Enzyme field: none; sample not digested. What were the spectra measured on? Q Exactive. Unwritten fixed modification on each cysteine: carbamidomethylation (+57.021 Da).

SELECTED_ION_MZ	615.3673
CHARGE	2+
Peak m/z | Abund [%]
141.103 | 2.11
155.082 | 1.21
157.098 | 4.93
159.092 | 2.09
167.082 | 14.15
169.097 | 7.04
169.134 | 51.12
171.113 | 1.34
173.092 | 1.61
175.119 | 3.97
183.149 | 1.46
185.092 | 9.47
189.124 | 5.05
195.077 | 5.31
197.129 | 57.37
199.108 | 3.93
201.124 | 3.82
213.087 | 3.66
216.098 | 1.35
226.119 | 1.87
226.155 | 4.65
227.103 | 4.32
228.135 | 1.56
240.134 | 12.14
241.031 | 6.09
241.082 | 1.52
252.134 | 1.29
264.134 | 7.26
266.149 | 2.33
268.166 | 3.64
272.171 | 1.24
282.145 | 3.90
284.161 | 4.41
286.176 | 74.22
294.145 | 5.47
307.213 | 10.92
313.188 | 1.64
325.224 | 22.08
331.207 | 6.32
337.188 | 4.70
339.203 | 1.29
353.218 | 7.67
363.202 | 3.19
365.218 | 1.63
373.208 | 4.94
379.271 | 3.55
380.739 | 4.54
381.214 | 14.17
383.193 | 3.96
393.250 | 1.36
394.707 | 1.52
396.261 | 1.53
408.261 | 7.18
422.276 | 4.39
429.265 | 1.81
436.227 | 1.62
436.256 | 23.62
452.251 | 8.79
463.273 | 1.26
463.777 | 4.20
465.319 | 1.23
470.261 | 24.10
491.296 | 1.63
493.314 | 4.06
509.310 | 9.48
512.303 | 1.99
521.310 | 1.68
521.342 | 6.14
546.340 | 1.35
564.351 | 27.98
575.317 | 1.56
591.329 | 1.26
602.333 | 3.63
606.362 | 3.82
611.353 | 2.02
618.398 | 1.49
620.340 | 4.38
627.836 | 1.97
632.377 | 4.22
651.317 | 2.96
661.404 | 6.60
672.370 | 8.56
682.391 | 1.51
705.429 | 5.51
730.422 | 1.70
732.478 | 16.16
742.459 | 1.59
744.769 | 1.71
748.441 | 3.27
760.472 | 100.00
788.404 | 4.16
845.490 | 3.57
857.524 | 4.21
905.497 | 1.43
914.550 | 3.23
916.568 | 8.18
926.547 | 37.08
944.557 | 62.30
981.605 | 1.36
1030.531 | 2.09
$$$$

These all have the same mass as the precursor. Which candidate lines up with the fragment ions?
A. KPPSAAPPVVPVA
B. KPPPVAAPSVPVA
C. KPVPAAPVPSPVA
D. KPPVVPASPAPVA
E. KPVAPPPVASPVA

C, KPVPAAPVPSPVA. b and y ions matched to peaks: 6 for A, 8 for B, 17 for C, 8 for D and 12 for E.

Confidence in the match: 0.99
Fragment matches: internal-PA-CO (141.103), internal-PS-CO (157.098), internal-PS-H2O (167.082), internal-PA (169.097), internal-PV-CO (169.134), y2-H2O (171.113), internal-PS (185.092), y2 (189.124), internal-PV (197.129), b2 (226.155), internal-PAA (240.134), internal-PSP-H2O (264.134), internal-VPS-H2O (266.149), y3-H2O (268.166), internal-PSP (282.145), internal-VPS (284.161), y3 (286.176), b3-H2O (307.213), b3 (325.224), b7^2+ (331.207), internal-PAAP (337.188), internal-VPAA (339.203), internal-PVPA (365.218), y4 (373.208), b8^2+ (380.739), internal-PVPS (381.214), b4 (422.276), b9^2+ (429.265), internal-PVPAA (436.256), y5-H2O (452.251), b10-H2O^2+ (463.777), a5 (465.319), y5 (470.261), b5 (493.314), b11-H2O^2+ (512.303), b11^2+ (521.310), b6-H2O (546.340), b6 (564.351), parent-H2O^2+ (606.362), b7 (661.404), a8 (732.478), b8-H2O (742.459), b8 (760.472), b9 (857.524), a10 (916.568), b10-H2O (926.547), b10 (944.557)